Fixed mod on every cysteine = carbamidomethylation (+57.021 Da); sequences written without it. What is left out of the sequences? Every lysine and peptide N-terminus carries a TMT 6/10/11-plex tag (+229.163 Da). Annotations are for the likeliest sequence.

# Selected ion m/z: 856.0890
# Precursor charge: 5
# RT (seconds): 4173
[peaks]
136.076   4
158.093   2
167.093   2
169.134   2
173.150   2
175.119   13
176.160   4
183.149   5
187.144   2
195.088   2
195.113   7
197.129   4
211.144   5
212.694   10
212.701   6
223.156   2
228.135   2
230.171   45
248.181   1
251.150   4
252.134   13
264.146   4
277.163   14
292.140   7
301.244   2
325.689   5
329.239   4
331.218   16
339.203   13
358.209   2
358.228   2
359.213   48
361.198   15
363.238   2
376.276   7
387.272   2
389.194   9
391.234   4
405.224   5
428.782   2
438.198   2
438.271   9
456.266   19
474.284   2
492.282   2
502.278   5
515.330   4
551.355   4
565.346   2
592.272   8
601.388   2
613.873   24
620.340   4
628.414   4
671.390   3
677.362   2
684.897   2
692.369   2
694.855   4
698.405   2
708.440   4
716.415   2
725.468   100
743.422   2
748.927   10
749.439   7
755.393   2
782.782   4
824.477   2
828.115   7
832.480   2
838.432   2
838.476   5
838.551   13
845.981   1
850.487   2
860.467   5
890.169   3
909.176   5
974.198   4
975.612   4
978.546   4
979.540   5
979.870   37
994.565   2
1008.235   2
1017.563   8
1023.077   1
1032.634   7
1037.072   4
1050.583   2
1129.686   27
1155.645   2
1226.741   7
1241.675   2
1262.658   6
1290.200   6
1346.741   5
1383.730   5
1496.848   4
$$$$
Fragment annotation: 158.093 y1-NH3, 167.093 int. GH-CO, 169.134 int. PV-CO, 175.119 y1, 183.149 int. LP-CO, 195.088 int. GH, 195.113 int. PP, 197.129 int. PV, 211.144 int. LP, 223.156 int. HI-CO, 228.135 int. QV, 230.171 whole tag, 251.150 int. HI, 252.134 int. PGP, 292.140 int. PGH, 331.218 a1, 339.203 int. PIQ, 359.213 b1, 363.238 y6++, 387.272 y3, 389.194 int. PPGH, 391.234 int. PPPV, 405.224 int. PGHI, 438.198 int. PAGPD, 438.271 int. PIQV, 456.266 b2, 492.282 int. PPPVT, 502.278 int. PPGHI, 515.330 y4, 551.355 int. PIQVI, 565.346 y10++, 613.873 y11++, 620.340 int. PPPVTQ, 628.414 y5, 671.390 int. KPES, 698.405 int. PENK, 708.440 y6-NH3, 725.468 y6, 749.439 b5, 782.782 b15+++, 832.480 b6-H2O, 838.476 b11++, 838.551 y7, 850.487 b6, 890.169 b19+++, 909.176 b20+++, 975.612 y8, 978.546 b7, 979.870 b22+++, 1017.563 b23+++, 1032.634 y9, 1129.686 y10, 1226.741 y11
Candidate: EPPPVTQPENKPESKPGPAGPDLPPGHIPIQVIR
How sure: 99%
Formula: C186[13C]12H318N47[15N]3O54
Share of listed intensity explained: 74%
Residues the ladder does not order: P3-V5, P8-K11, P12-K15, P16-A19, P21-D22, V32-I33

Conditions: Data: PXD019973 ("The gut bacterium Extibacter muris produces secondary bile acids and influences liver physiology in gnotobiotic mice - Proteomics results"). Sample: Mus musculus. Recorded for this sample: material: liver. Proteolysis was carried out with trypsin. Which instrument? Q Exactive HF.